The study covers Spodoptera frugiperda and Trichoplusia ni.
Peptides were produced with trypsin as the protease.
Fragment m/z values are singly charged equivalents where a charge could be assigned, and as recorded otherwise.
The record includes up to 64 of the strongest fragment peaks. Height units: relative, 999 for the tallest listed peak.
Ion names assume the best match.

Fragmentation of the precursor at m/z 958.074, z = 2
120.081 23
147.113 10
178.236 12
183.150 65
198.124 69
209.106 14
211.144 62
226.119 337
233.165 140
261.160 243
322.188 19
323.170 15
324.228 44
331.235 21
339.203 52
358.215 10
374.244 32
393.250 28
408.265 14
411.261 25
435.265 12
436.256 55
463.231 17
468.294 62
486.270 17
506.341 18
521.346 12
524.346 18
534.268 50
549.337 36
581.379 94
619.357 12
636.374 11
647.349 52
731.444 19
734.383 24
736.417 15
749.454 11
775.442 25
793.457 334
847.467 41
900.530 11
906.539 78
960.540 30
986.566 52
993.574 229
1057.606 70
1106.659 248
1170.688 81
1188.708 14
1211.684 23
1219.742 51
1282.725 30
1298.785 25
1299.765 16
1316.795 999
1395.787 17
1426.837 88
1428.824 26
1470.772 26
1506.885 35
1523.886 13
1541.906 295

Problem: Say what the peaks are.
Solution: {"147.11": "y1 +K", "331.24": "y3 +AL", "468.29": "y4 +H", "581.38": "y5 +L", "793.46": "y7 +PD", "906.54": "y8 +L", "993.57": "y9 +S", "1106.66": "y10 +L", "1316.80": "y12 +PI", "1541.91": "y14 +PQ", "261.16": "b2 +LF", "374.24": "b3 +L", "1219.74": "b11", "775.44": "y7-H2O", "1298.79": "y12-H2O", "1299.77": "y12-NH3", "1426.84": "y13-H2O", "1523.89": "y14-H2O", "233.17": "a2", "183.15": "internal-LP-CO", "198.12": "internal-PQ-CO", "211.14": "internal-LP", "226.12": "internal-PQ", "322.19": "internal-LHA", "323.17": "internal-PQP", "324.23": "internal-PIL", "339.20": "internal-LPQ", "358.22": "internal-FLP", "411.26": "internal-PILS", "436.26": "internal-LPQP", "463.23": "internal-PDLH", "486.27": "internal-FLPQ", "524.35": "internal-PILSL", "534.27": "internal-PDLHA", "549.34": "internal-PQPIL", "636.37": "internal-PQPILS", "647.35": "internal-PDLHAL", "120.08": "F immonium"}

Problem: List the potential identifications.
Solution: {"LFLPQPILSLPDLHALK": "near certain, 99%"}

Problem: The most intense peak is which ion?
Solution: At m/z 1316.795 the ion is y12, which denotes the last 12 residues (PILSLPDLHALK), charge 1+.

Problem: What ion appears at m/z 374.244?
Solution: m/z 374.244 is b3: the first 3 residues (LFL), charge 1+.

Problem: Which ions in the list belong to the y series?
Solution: y1, y3, y4, y5, y7, y8, y9, y10, y12 and y14.